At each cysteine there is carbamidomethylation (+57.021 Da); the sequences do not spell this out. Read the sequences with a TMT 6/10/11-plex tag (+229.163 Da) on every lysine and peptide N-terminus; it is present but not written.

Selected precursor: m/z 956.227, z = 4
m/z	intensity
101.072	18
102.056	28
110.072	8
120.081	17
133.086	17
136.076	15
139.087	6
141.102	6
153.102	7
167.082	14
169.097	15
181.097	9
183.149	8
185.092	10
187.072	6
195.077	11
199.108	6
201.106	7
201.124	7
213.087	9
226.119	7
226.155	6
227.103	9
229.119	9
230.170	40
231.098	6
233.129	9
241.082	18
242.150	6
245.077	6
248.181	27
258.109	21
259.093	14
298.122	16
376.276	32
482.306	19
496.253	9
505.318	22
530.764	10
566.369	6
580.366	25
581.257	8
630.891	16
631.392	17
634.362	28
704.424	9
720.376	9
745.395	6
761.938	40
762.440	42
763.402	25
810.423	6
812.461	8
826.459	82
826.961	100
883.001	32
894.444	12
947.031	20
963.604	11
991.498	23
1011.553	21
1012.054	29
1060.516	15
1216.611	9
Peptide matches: {"FKTQPVTFDEIQEVEEEGVS[+79.9663]PMEEEK": 0.99}
Mods: phosphorylation on S20
Matched intensity: 77%
Bonds covered: 15 of 25
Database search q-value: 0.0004
Measured neutral mass: 3820.879 Da
Order taken from the database: F1-Q4, P5-V6, V14-S20
Peak labels: y1 376.28, y2 505.32, y3 634.36, y4 763.40, y5 894.44, y6 991.50, y6²⁺ 496.25, b4 963.60, b4²⁺ 482.31, b6²⁺ 580.37, b7²⁺ 630.89, b8²⁺ 704.42, b9²⁺ 761.94, b10²⁺ 826.46, b11²⁺ 883.00, b12²⁺ 947.03, b13²⁺ 1011.55, y4-H2O 745.40, y7-H3PO4 1060.52, y7-H3PO4²⁺ 530.76, y9-H3PO4 1216.61, int. EG 187.07, int. VT 201.12, int. QP 226.12, int. EV 229.12, int. EE-CO 231.10, int. EE-H2O 241.08, int. IQ 242.15, int. DE 245.08, int. QE 258.11, int. EE 259.09, Q immonium 101.07, E immonium 102.06, F immonium 120.08, intact tag 230.17, b7²⁺ 13C 631.39, b9²⁺ 13C 762.44, b10²⁺ 13C 826.96, b13²⁺ 13C 1012.05

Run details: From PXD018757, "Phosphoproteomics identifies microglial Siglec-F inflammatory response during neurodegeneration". Sample organism: Mus musculus. Experimental condition: method: TMT labelled, phosphopeptide enrichment, LC-MS/MS. Proteolysis: trypsin. Tandem mass spectra were obtained by HCD.